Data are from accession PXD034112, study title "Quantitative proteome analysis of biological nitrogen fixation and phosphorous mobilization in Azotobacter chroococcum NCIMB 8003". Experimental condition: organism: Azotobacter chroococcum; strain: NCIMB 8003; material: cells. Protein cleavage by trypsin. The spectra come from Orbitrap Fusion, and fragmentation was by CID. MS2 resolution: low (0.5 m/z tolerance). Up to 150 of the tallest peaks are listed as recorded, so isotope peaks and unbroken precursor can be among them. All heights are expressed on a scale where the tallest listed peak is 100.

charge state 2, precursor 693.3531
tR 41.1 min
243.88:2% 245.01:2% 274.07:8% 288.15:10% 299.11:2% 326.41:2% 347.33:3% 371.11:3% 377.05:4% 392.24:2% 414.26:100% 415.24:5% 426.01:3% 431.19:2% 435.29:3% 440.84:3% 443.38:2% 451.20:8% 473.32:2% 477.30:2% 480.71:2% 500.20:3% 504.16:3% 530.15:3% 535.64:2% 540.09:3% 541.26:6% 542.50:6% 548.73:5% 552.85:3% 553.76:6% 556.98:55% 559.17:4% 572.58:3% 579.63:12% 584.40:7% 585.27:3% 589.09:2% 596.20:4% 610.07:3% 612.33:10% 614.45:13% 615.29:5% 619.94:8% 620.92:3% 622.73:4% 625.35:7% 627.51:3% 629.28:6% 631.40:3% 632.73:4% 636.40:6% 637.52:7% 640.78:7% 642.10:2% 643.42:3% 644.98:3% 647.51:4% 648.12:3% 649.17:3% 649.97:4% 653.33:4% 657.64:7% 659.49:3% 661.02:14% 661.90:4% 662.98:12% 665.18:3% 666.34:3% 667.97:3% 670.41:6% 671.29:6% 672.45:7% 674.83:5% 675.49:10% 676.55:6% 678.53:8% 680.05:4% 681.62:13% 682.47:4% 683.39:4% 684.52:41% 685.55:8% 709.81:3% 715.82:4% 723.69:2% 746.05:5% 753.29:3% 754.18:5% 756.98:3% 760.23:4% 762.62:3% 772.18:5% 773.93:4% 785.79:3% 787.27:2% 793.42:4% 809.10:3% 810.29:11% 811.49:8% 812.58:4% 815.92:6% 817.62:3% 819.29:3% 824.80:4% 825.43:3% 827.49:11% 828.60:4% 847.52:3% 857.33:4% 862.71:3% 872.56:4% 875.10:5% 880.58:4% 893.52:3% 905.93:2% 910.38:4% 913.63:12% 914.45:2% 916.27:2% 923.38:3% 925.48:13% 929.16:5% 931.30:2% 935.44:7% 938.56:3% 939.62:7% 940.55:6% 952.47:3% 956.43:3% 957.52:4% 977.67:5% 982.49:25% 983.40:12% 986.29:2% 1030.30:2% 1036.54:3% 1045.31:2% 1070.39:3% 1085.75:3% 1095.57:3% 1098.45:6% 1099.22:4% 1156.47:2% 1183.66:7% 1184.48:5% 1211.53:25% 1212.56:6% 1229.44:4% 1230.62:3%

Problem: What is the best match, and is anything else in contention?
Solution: SGELGDGRYYLR, firm, 99%

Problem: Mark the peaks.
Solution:
* 274.07 = b(3)
* 288.15 = y(2)
* 414.26 = y(6)^2
* 451.20 = y(3)
* 556.98 = y(9)^2
* 559.17 = b(6)
* 612.33 = y(10)-18^2
* 614.45 = y(4)
* 615.29 = y(4)+i
* 684.52 = precursor-18^2
* 827.49 = y(6)
* 828.60 = y(6)+i
* 925.48 = y(7)-17
* 935.44 = b(9)
* 982.49 = y(8)-17
* 983.40 = y(8)-17+i
* 1095.57 = y(9)-17
* 1098.45 = b(10)
* 1211.53 = b(11)
* 1212.56 = b(11)+i

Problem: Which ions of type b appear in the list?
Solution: b3, b6, b9, b10 and b11.